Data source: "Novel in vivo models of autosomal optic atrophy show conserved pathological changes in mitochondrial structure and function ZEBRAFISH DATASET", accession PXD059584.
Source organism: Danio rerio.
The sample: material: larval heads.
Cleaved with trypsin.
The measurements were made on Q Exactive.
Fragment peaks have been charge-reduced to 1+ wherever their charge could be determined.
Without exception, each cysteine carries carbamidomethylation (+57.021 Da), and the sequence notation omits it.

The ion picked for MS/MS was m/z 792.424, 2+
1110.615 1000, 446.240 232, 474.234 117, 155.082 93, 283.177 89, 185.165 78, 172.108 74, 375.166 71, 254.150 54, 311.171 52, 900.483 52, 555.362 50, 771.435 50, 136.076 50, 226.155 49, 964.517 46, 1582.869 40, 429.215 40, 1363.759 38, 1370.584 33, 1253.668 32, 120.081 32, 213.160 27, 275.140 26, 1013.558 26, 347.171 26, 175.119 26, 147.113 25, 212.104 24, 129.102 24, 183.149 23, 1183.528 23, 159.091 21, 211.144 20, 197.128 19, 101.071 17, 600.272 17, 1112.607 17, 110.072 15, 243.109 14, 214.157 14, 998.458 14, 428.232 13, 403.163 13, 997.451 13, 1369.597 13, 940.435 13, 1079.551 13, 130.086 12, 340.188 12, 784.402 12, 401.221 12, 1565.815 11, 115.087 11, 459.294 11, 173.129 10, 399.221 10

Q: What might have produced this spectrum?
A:
- YGPGVPLESEPVIAR | 0.99

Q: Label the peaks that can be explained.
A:
- 136.076: immonium Y
- 155.082: int GP
- 175.119: y1
- 183.149: int PL-CO
- 185.165: int VI-CO
- 197.128: int VP
- 211.144: int PL
- 212.104: int GPG
- 213.160: int VI
- 254.150: int PGV
- 311.171: int GPGV
- 340.188: int PLE
- 347.171: a4
- 375.166: b4
- 446.240: a5
- 474.234: b5
- 555.362: y5
- 771.435: y7
- 900.483: y8
- 1013.558: y9
- 1110.615: y10
- 1363.759: y13

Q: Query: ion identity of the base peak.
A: The identity of the m/z 1110.615 peak is y10: the last 10 residues (PLESEPVIAR), charge 1+.

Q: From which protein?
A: Titin isoform X1 (ttn.2, A0AC58GHF7), residues 27916 to 27930.

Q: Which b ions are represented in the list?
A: b4 and b5.